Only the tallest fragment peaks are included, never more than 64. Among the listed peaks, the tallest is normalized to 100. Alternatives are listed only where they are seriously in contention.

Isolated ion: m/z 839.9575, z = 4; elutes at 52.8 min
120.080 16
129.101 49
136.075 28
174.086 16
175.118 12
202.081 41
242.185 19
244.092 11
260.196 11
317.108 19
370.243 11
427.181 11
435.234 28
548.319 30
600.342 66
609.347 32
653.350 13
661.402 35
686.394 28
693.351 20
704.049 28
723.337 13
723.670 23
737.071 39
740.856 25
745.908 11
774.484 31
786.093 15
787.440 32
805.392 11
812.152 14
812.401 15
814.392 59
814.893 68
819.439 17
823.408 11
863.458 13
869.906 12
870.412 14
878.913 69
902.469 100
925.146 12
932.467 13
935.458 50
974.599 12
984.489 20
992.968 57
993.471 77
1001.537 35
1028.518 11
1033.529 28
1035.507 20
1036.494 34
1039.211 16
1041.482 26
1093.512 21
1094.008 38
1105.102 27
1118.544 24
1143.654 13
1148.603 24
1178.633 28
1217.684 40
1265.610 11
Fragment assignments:
ion	m/z
y1 +R	175.118
y6	686.394
y7 +T	787.440
y8 +N(+0.98)	902.469
y9 +V	1001.537
y10 +F	1148.603
y24+++	925.146
y27+++ +QLT	1039.211
b2 +LK	242.185
b3 +Q	370.243
b18+++	704.049
b19++ +V	1105.102
b19+++	737.071
b20++ +F	1178.633
b20+++	786.093
immonium F	120.080
Matches:
1) LKQLTPNEIKELEHLHDAVFVN(+0.98)TGLQNVR (confidence 90%)
Molecular formula: C149H242N42O46; Mass error: +3.6 ppm; Share of listed intensity explained: 25%; Cleavages seen: 10 of 28; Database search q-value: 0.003; Protein match: SWI/SNF global transcription activator complex subunit SWP82 (SWP82, P43554); Taxon: Saccharomyces cerevisiae; Observed mass: 3355.801 Da; Order not fixed by the main ion series: L1-K2, L4-T5, P6-A18, G24-V28

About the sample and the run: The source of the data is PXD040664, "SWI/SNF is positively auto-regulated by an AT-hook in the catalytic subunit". Sample source (organism): Saccharomyces cerevisiae. Recorded for this sample: material: purified SWI/SNF complex bound to nucleosomes; treatment: BS3 crosslinking; dose: 115 uM BS3; time: 2 h crosslinking. Proteins were digested with trypsin. Note that the data were acquired on LTQ Orbitrap Elite with HCD fragmentation.